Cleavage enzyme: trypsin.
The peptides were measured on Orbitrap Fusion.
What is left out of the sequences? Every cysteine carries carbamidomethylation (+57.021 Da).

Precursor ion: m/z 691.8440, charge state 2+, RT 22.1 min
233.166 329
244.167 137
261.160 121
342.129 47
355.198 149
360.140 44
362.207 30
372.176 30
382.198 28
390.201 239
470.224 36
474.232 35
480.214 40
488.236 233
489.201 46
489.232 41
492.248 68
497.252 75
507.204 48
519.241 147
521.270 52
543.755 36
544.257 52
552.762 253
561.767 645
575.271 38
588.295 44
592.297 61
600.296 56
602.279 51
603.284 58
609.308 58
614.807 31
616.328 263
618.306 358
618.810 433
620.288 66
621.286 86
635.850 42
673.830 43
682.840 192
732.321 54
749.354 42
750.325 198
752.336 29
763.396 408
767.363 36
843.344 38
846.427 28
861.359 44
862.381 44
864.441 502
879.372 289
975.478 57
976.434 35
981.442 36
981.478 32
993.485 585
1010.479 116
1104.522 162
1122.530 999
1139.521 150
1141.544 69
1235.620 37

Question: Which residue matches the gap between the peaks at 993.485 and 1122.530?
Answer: Here the gap is 129.045, a match for glutamate (E) with its residue mass of 129.043.

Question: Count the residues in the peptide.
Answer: A total of 11 residues.

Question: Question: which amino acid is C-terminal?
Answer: K = lysine.

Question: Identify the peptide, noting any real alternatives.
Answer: FIEETFKDEPK
Confidence: 99%

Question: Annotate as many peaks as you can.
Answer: y9+ 1122.530; y9++ 561.767; y8+ 993.485; y7+ 864.441; y10++ 13C 618.810; y6+ 763.396; y10++ 618.306; a2+ 233.166; y5+ 616.328; y9-H2O++ 552.762; b3+ 390.201; y4+ 488.236; precursor-H2O++ 682.840; y9-H2O+ 1104.522; b9+ 1139.521; y3-H2O+ 355.198; b4+ 519.241; y2+ 244.167; b2+ 261.160; b8+ 1010.479; y8++ 497.252; b5+ 620.288; a5+ 592.297; y10-H2O++ 609.308; y8-H2O+ 975.478; b5-H2O+ 602.279; int(EETF) 507.204; int(DEP) 342.129; int(EET) 360.140; b6-H2O+ 749.354; y10+ 1235.620; y4-H2O+ 470.224; b6+ 767.363; a3+ 362.207; int(IEE) 372.176; y6++ 382.198; y7-H2O+ 846.427